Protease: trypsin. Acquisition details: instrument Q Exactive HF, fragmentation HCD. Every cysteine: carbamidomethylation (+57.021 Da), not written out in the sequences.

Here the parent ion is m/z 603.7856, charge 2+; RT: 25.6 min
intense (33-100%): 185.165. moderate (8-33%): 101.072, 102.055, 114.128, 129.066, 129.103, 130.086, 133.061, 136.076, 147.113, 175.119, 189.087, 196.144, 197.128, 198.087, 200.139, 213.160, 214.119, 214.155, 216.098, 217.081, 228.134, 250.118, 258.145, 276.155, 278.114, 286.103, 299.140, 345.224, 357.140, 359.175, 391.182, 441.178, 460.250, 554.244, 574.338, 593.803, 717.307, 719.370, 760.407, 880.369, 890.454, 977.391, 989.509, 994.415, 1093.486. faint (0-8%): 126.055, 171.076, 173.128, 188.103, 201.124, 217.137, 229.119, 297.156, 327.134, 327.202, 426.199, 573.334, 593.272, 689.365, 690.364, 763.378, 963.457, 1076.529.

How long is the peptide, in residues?
9 residues in total.

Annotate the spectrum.
147.113 y1, 276.155 y2, 391.182 y3, 554.244 y4, 717.307 y5, 880.369 y6, 994.415 y7, 1093.486 y8, 213.160 b2, 327.202 b3, 129.103 y1-H2O, 130.086 y1-NH3, 258.145 y2-H2O, 977.391 y7-NH3, 185.165 a2, 214.119 VN internal, 250.118 NY-CO internal, 278.114 NY internal, 299.140 YY-CO internal, 327.134 YY internal, 441.178 NYY internal, 102.055 imm E, 136.076 imm Y

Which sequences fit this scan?
IVNYYYDEK (almost certain)

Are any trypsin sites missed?
Count: 0.

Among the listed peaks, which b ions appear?
b2 and b3.